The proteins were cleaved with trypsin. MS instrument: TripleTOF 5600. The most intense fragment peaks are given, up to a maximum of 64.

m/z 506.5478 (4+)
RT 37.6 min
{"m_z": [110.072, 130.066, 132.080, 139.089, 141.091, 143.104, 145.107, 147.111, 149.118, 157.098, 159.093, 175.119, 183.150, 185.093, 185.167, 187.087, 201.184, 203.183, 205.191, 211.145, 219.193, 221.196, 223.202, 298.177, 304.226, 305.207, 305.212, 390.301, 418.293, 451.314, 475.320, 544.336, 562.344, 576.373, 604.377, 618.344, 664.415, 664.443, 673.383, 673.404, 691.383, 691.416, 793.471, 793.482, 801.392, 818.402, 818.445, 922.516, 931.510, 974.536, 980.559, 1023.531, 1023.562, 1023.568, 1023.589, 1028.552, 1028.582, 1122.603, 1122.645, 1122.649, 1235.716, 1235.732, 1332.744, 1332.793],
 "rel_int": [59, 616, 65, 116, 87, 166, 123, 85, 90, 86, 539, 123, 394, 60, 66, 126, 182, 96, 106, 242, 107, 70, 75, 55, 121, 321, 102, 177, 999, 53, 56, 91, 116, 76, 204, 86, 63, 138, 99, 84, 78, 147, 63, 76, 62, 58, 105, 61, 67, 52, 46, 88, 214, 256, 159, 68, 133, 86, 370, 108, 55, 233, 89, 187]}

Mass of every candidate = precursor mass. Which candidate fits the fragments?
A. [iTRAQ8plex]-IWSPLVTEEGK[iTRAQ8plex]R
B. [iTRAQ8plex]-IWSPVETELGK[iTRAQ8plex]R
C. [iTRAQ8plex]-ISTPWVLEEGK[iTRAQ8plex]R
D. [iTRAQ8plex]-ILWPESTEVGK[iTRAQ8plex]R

A, i.e. [iTRAQ8plex]-IWSPLVTEEGK[iTRAQ8plex]R. b and y ions matched to peaks: 11 for A, 7 for B, 5 for C and 3 for D.

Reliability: 0.99
Assigned peaks: 175.119 = y1, 664.443 = y3, 793.482 = y4, 922.516 = y5, 1023.568 = y6, 1122.645 = y7, 1235.732 = y8, 1332.793 = y9, 418.293 = b1, 604.377 = b2, 691.416 = b3, 673.404 = b3-H2O, 390.301 = a1, 576.373 = a2, 298.177 = int(SPL), 159.093 = Imm-W, 305.212 = cleaved tag